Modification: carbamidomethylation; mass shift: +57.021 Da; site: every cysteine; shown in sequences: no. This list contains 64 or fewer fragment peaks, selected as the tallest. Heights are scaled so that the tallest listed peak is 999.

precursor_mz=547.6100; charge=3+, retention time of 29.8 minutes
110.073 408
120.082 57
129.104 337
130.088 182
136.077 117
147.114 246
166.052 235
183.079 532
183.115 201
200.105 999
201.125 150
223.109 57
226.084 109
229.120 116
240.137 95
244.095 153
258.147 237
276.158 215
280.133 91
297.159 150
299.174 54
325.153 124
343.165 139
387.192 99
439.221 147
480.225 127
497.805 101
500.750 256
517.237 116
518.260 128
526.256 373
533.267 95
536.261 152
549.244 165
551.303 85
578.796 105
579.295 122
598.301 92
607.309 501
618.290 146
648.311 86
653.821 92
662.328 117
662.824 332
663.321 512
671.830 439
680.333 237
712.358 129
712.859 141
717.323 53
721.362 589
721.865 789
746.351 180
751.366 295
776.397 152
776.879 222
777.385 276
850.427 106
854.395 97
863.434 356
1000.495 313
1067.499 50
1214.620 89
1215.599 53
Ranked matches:
1) AQVEGGVHSLHSYEK [almost certain]
PTMs: none | Elemental formula: C71H109N21O24 | Calculated monoisotopic mass: 1639.7954 Da | Error: +7.8 ppm | Species: Homo sapiens | Precursor neutral mass: 1639.808 Da | Order not fixed by the main ion series: A1-Q2, G6-V7
Annotation: 110.073 imm. H, 129.104 y(1)-H2O+, 130.088 y(1)-NH3+, 136.077 imm. Y, 147.114 y(1)+, 183.079 b(2)-NH3+, 183.115 internal SL-H2O, 200.105 b(2)+, 201.125 internal SL, 226.084 internal EGG-H2O, 229.120 internal VE, 244.095 internal EGG, 258.147 y(2)-H2O+, 276.158 y(2)+, 299.174 b(3)+, 343.165 internal VEGG, 439.221 y(3)+, 500.750 y(8)++, 526.256 y(4)+, 578.796 y(10)++, 579.295 y(10)++ iso1, 598.301 y(11)-H2O++, 607.309 y(11)++, 662.824 y(12)-H2O++, 663.321 y(5)+, 671.830 y(12)++, 712.358 y(13)-H2O++, 712.859 y(13)-H2O++ iso1, 721.362 y(13)++, 721.865 y(13)++ iso1, 776.397 y(6)+, 776.879 y(14)-NH3++, 777.385 y(14)-NH3++ iso1, 863.434 y(7)+, 1000.495 y(8)+

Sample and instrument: The sample originates from Homo sapiens. Fragment ions were generated by HCD.